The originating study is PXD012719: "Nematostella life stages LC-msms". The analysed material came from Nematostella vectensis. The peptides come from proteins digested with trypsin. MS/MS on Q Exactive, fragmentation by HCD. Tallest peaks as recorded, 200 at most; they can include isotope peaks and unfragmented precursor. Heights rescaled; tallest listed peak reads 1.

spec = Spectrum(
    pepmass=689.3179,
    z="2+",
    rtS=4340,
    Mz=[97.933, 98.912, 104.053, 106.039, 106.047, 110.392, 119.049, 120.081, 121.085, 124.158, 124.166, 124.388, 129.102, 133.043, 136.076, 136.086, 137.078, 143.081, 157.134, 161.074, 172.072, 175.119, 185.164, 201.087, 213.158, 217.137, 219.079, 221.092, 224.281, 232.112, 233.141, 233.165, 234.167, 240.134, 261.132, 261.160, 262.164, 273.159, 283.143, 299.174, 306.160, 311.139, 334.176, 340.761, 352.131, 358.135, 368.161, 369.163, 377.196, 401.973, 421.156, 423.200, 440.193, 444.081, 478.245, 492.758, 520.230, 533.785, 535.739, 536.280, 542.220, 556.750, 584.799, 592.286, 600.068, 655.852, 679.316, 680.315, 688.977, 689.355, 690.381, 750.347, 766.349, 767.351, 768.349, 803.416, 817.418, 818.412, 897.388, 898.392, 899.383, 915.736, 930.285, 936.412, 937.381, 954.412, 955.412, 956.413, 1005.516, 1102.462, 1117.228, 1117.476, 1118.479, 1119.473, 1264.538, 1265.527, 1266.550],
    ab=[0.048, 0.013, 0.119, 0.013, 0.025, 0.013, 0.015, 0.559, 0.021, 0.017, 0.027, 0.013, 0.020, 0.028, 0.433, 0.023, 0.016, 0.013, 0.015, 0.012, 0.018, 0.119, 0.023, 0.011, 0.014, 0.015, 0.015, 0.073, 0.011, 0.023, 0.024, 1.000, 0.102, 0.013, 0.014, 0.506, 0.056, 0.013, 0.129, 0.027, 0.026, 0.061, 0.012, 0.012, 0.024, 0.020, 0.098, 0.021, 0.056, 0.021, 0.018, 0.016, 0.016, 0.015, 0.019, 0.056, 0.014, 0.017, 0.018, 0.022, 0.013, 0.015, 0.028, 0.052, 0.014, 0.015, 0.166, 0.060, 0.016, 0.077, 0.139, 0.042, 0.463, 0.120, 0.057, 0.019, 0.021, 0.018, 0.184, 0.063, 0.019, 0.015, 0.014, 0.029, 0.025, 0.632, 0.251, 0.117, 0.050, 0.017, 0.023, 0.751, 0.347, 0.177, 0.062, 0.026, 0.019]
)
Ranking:
1) IFYGMSSNTAMR: 0.99
Mods: none; Chemical formula: C59H92N16O18S2; Calculated mass: 1376.6217 Da; Error: -0.3 ppm; Share of listed intensity explained: 84%; Bond coverage: 11 of 11; Species: Nematostella vectensis; Residues whose order the peaks leave open: none
Assignments: 175.119 y1 +R, 306.160 y2 +M, 377.196 y3 +A, 478.245 y4 +T, 592.286 y5 +N, 679.316 y6 +S, 766.349 y7 +S, 897.388 y8 +M, 954.412 y9 +G, 1117.476 y10 +Y, 1264.538 y11 +F, 261.160 b2 +IF, 440.193 y8-H2O^2, 937.381 y9-NH3, 233.165 a2, 219.079 internal MS, 221.092 internal YG, 283.143 internal FY-CO, 311.139 internal FY, 352.131 internal YGM, 368.161 internal FYG, 104.053 immonium M, 120.081 immonium F, 136.076 immonium Y, 121.085 immonium F M+1, 137.078 immonium Y M+1, 234.167 a2 M+1, 262.164 b2 M+1, 369.163 internal FYG M+1, 680.315 y6 M+1, 767.351 y7 M+1, 768.349 y7 M+2, 898.392 y8 M+1, 955.412 y9 M+1, 956.413 y9 M+2, 1118.479 y10 M+1, 1119.473 y10 M+2